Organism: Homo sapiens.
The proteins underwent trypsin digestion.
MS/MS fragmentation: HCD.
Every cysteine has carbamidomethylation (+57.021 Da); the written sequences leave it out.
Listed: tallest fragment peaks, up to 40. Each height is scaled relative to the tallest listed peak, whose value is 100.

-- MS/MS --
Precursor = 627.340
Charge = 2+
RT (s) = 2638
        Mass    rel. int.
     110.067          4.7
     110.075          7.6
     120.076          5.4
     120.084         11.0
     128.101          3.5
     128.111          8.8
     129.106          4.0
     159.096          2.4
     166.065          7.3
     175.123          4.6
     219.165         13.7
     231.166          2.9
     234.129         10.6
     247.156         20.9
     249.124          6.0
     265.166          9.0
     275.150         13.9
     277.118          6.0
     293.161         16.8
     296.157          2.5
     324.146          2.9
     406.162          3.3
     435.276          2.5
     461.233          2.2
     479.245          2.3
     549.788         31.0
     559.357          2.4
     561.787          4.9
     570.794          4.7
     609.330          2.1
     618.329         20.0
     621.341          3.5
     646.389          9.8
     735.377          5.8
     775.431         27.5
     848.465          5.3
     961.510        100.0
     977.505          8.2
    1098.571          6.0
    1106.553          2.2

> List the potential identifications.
{"(ac)-IHWESASLLR": "90%"}

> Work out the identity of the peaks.
559.357 y5 | 646.389 y6 | 775.431 y7 | 961.510 y8 | 1098.571 y9 | 549.788 y9++ | 293.161 b2 | 479.245 b3 | 275.150 b2-H2O | 461.233 b3-H2O | 265.166 a2 | 618.329 parent-H2O++ | 324.146 HW internal

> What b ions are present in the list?
b2 and b3.